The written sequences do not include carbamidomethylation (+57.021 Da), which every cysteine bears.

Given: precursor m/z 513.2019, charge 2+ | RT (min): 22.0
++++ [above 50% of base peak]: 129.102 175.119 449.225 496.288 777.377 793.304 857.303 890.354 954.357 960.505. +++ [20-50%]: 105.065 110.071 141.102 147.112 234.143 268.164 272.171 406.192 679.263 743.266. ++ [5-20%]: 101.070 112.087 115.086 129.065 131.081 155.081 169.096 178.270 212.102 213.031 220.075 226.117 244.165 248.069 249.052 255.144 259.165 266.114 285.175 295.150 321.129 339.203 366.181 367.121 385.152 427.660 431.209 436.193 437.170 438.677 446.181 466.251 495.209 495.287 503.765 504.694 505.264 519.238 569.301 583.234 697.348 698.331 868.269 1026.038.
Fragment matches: imm(R-17) (112.09) | a2 (141.10) | b2 (169.10) | y1 (175.12) | a3 (255.14) | b3-17 (266.11) | y3 (436.19) | p-17^2 (504.69) | y4 (583.23) | y5-64 (679.26) | y5 (743.27) | y6-64 (793.30) | y6 (857.30) | y7-64 (890.35) | y7 (954.36)
Likeliest peptide: APNCM[Oxidation]CTR - 99%
Explained intensity: 36% | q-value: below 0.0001 | Measured neutral mass: 1024.389 Da | Order not fixed by the main ion series: C6-T7

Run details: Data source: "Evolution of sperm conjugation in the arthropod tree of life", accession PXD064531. Digestion enzyme: trypsin. The mass spectrometer was Orbitrap Fusion Lumos.